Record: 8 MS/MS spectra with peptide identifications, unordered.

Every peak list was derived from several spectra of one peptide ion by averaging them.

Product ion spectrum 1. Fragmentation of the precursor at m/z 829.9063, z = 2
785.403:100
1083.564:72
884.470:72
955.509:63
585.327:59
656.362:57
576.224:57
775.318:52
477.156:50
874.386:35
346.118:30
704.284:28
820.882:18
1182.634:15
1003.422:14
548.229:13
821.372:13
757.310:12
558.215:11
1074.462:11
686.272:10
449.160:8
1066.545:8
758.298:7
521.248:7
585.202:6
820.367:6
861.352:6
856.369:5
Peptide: TDEMVQAVEAPDVVR
ID confidence: very strong, 99%
PTMs: none
Ions assigned: 346.118 b3; 449.160 a4; 477.156 b4; 548.229 a5; 558.215 b5-18; 576.224 b5; 585.327 y5; 656.362 y6; 686.272 b6-18; 704.284 b6; 757.310 b7-18; 758.298 b7-17; 775.318 b7; 785.403 y7; 820.882 prec-18(2+); 821.372 prec-18(2+)+i; 856.369 b8-18; 874.386 b8; 884.470 y8; 955.509 y9; 1003.422 b9; 1066.545 y10-17; 1074.462 b10; 1083.564 y10; 1182.634 y11

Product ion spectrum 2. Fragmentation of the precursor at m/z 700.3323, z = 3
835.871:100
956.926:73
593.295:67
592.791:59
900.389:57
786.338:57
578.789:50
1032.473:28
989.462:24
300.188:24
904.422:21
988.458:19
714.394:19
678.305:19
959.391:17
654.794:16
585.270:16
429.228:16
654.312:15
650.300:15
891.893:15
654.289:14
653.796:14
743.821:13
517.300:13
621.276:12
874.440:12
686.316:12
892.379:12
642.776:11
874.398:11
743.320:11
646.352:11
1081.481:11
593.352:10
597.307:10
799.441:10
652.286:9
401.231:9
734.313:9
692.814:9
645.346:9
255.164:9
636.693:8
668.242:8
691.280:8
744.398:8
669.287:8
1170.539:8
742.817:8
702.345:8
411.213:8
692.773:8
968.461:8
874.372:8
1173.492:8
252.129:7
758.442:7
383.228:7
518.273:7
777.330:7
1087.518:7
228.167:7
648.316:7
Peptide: SVLEVSEADHGAC[Carbamidomethyl]SASNPLR
ID confidence: very strong, 99%
PTMs: carbamidomethylation on C13
Ions assigned: 300.188 b3; 401.231 a4; 411.213 b4-18; 429.228 b4; 585.270 y11(2+); 597.307 b6-18; 642.776 y12(2+); 669.287 b13-18(2+); 734.313 y14-17(2+); 742.817 y14(2+); 743.320 y14(2+)+i; 743.821 y14(2+)+2i; 744.398 y7; 777.330 y15-18(2+); 786.338 y15(2+); 835.871 y16(2+); 900.389 y17(2+); 904.422 y8; 956.926 y18(2+); 1032.473 y10

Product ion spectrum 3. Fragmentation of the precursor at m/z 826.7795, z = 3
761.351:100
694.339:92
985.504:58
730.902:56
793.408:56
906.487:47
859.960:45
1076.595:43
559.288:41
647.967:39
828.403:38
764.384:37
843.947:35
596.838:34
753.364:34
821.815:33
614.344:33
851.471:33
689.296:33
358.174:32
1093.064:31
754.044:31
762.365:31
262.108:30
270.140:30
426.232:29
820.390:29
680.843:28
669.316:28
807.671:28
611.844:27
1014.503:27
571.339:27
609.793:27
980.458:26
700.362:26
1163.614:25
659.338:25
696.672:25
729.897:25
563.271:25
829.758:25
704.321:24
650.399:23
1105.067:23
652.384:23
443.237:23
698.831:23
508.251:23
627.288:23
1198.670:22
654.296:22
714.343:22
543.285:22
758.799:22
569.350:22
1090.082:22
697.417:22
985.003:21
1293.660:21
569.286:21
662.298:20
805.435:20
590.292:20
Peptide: TGIVSESSPGVFLQGLLVYGLEGR
ID confidence: strong, 90%
PTMs: none
Ions assigned: 569.286 b6-18; 694.339 y6; 761.351 b8; 762.365 b8+i; 793.408 y7; 906.487 y8; 1014.503 b11; 1076.595 y10

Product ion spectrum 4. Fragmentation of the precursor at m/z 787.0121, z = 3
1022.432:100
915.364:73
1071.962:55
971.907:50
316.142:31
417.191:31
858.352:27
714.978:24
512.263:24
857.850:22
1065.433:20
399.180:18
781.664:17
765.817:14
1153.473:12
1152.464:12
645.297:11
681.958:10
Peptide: SEVTIDGQTFESPEYC[Carbamidomethyl]HTMK
ID confidence: strong, 90%
PTMs: carbamidomethylation on C16
Ions assigned: 316.142 b3; 399.180 b4-18; 417.191 b4; 512.263 b5-18; 645.297 b6; 681.958 y17(3+); 714.978 y18(3+); 857.850 y14(2+); 858.352 y14(2+)+i; 915.364 y15(2+); 971.907 y16(2+); 1022.432 y17(2+); 1065.433 y8; 1071.962 y18(2+); 1152.464 y9; 1153.473 y9+i

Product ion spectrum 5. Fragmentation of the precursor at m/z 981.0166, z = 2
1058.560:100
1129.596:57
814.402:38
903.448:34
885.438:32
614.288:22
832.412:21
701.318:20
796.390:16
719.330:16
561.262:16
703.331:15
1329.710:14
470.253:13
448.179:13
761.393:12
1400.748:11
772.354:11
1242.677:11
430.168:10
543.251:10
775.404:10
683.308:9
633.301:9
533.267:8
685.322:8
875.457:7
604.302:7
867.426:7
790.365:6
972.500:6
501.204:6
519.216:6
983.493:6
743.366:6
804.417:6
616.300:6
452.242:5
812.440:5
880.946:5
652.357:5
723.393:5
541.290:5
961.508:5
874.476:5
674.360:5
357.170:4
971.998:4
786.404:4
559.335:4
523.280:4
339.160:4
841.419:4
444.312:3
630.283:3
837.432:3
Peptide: SISC[Carbamidomethyl]IASLAPSLSDDLLAK
ID confidence: very strong, 99%
PTMs: carbamidomethylation on C4
Ions assigned: 430.168 b4-18; 444.312 y4; 448.179 b4; 533.267 a5; 543.251 b5-18; 559.335 y5; 561.262 b5; 614.288 b6-18; 674.360 y6; 701.318 b7-18; 719.330 b7; 761.393 y7; 804.417 a8; 814.402 b8-18; 832.412 b8; 837.432 y16(2+); 874.476 y8; 875.457 a9; 880.946 y17(2+); 885.438 b9-18; 903.448 b9; 961.508 y9; 971.998 prec-18(2+); 972.500 prec-18(2+)+i; 1058.560 y10; 1129.596 y11; 1242.677 y12; 1329.710 y13; 1400.748 y14

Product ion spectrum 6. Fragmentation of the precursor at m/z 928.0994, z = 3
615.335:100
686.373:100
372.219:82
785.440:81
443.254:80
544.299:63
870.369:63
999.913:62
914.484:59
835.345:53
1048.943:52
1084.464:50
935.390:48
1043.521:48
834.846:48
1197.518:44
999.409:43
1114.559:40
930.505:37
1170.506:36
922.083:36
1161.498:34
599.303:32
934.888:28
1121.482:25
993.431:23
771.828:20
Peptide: RELEAYC[Carbamidomethyl]ASTETEQAEEVAATAPQK
ID confidence: strong, 90%
PTMs: carbamidomethylation on C7
Ions assigned: 372.219 y3; 443.254 y4; 544.299 y5; 599.303 b5; 615.335 y6; 686.373 y7; 785.440 y8; 834.846 b14(2+); 835.345 b14(2+)+i; 870.369 b15(2+); 914.484 y9; 922.083 prec-18(3+); 934.888 b16(2+); 935.390 b16(2+)+i; 993.431 b8; 999.409 b17(2+); 999.913 b17(2+)+i; 1043.521 y10; 1048.943 b18(2+); 1084.464 b19(2+); 1114.559 y11; 1161.498 b21-18(2+); 1170.506 b21(2+)

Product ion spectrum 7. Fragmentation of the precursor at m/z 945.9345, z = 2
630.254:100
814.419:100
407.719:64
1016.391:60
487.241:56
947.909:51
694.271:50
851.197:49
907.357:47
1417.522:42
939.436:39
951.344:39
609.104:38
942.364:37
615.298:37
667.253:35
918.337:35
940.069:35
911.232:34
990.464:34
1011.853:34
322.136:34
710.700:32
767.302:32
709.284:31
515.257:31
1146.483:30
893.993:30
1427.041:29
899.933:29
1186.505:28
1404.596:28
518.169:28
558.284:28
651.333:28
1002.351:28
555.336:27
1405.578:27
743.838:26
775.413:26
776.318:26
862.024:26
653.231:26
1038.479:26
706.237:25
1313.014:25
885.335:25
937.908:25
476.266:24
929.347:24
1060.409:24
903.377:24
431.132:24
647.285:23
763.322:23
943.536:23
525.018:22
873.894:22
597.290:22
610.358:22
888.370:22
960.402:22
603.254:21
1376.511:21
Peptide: SGSHFNPSSDLFQPNEK
ID confidence: strong, 90%
PTMs: none
Ions assigned: 487.241 y4; 597.290 y5-18; 615.298 y5; 630.254 b6; 873.894 y15(2+); 990.464 y8; 1016.391 b10; 1404.596 b13; 1405.578 b13+i

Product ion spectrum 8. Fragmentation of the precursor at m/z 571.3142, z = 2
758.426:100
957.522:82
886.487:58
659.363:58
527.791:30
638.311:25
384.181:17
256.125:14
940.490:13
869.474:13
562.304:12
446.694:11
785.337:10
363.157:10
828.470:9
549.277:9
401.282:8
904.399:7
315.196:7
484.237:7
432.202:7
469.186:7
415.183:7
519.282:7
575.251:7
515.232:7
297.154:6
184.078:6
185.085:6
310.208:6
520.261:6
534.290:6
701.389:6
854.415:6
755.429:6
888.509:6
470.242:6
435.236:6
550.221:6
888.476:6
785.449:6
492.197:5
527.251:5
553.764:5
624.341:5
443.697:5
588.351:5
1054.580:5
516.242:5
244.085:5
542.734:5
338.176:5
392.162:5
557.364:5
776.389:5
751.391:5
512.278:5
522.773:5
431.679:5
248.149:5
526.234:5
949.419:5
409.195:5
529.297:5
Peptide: SPAQVEELLR
ID confidence: very strong, 99%
PTMs: none
Ions assigned: 256.125 b3; 297.154 internal PAQ; 384.181 b4; 401.282 y3; 435.236 y7-17(2+); 519.282 y9-17(2+); 527.791 y9(2+); 562.304 prec-18(2+); 659.363 y5; 758.426 y6; 854.415 b8; 886.487 y7; 940.490 y8-17; 957.522 y8; 1054.580 y9

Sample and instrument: organism=Zea mays. Ion dissociation was performed by CID.